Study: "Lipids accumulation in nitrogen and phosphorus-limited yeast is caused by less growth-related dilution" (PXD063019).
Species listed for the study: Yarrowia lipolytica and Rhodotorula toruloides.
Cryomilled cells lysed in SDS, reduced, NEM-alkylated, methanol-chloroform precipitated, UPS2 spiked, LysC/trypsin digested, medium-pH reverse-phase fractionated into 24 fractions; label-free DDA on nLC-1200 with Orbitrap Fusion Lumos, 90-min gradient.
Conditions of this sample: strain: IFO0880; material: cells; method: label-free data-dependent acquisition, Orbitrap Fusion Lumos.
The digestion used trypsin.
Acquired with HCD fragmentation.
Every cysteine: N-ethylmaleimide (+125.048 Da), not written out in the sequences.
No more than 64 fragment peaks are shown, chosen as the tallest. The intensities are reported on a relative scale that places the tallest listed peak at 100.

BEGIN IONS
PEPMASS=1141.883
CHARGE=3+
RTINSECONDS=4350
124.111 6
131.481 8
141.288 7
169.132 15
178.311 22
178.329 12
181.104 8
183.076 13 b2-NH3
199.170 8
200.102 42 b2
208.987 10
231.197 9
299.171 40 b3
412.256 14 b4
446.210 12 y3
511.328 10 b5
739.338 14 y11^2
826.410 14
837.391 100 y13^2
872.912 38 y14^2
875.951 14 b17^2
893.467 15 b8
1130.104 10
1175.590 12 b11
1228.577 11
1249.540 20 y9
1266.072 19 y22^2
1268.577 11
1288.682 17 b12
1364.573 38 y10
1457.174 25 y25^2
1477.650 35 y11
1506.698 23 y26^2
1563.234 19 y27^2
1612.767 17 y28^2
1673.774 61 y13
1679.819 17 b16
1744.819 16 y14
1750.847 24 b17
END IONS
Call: AQVIVMNHPGQIGNGYAPVLDCHTAH(+15.99)IACK (prob. 0.45); AQVIVMNHPGQIGNGYAPVLDCH(+15.99)TAHIACK (prob. 0.45)
Measured neutral mass: 3422.627 Da